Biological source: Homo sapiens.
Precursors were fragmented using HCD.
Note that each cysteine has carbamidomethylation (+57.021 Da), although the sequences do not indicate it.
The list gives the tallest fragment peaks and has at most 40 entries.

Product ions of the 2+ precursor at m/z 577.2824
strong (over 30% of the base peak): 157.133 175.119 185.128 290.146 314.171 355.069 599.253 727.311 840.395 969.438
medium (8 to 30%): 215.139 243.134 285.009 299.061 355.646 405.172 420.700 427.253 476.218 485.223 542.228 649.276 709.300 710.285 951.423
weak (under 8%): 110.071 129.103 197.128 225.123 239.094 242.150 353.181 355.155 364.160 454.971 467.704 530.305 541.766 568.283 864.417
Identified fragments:
175.119  y1
290.146  y2
405.172  y3
542.228  y4
599.253  y5
727.311  y6
364.160  y6(2+)
840.395  y7
420.700  y7(2+)
969.438  y8
485.223  y8(2+)
541.766  y9(2+)
185.128  b2
314.171  b3
427.253  b4
864.417  b8
709.300  y6-18
710.285  y6-17
355.155  y6-18(2+)
355.646  y6-17(2+)
951.423  y8-18
476.218  y8-18(2+)
157.133  a2
568.283  prec-18(2+)
215.139  int. IE-28
225.123  int. IE-18
242.150  int. LQ
243.134  int. IE
110.071  immonium H
ID: AIELQGHN(+0.98)DR, 99%
Backbone bonds with an ion: 9 of 9; Species: Homo sapiens; Neutral mass: 1152.550 Da; Order taken from the database: none